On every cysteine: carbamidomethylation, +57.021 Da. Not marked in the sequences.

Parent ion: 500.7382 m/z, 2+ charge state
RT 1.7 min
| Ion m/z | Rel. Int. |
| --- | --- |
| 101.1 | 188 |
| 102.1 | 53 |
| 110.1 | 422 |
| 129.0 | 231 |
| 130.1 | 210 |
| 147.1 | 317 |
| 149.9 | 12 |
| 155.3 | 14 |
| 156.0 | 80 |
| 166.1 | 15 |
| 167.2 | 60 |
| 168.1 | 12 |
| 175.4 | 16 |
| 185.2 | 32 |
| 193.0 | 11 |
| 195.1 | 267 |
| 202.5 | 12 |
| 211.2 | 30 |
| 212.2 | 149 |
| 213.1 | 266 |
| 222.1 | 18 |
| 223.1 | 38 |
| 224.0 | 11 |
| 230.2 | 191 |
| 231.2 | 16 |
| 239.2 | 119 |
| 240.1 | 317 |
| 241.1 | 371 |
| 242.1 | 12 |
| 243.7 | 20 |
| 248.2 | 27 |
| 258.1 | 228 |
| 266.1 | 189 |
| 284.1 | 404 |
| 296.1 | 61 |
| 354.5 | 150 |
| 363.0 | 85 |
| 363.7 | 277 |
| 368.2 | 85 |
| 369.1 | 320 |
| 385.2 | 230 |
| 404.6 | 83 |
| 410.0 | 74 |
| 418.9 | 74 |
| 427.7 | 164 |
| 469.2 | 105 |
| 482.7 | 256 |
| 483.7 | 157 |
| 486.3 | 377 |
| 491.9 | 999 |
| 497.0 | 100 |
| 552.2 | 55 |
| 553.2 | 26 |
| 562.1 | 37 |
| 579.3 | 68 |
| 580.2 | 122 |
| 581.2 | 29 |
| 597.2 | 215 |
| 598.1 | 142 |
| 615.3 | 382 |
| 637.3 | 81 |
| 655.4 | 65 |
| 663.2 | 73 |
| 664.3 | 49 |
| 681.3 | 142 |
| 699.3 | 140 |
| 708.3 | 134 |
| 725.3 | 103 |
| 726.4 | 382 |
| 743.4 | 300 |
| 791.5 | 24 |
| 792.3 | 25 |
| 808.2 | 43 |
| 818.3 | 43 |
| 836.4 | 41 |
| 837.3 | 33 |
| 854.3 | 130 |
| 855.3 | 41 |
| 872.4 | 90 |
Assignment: QEQETTHK 0.99
Modified residues: none | Precursor mass error: -0.3 ppm | Explained intensity: 61% | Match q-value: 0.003 | Observed mass: 999.462 Da | Stretches of unproven order: none
Interpreted peaks: [(101.1, "a1"), (110.1, "H immonium"), (129.0, "y1-H2O"), (147.1, "y1"), (230.2, "a2"), (240.1, "b2-H2O"), (241.1, "b2-NH3"), (258.1, "b2"), (266.1, "y2-H2O"), (284.1, "y2"), (368.2, "y3-NH3 or b3-H2O"), (369.1, "b3-NH3"), (385.2, "y3"), (427.7, "b7^2 or y7-H2O^2"), (469.2, "y4-NH3"), (486.3, "y4"), (491.9, "precursor-H2O^2"), (615.3, "y5"), (699.3, "b6-H2O"), (725.3, "y6-H2O"), (726.4, "y6-NH3"), (743.4, "y6"), (836.4, "b7-H2O"), (854.3, "b7"), (855.3, "b7 M+1"), (872.4, "y7")]

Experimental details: The proteins underwent trypsin digestion. Acquired on Orbitrap Fusion Lumos. Fragment tolerance: 0.5 m/z.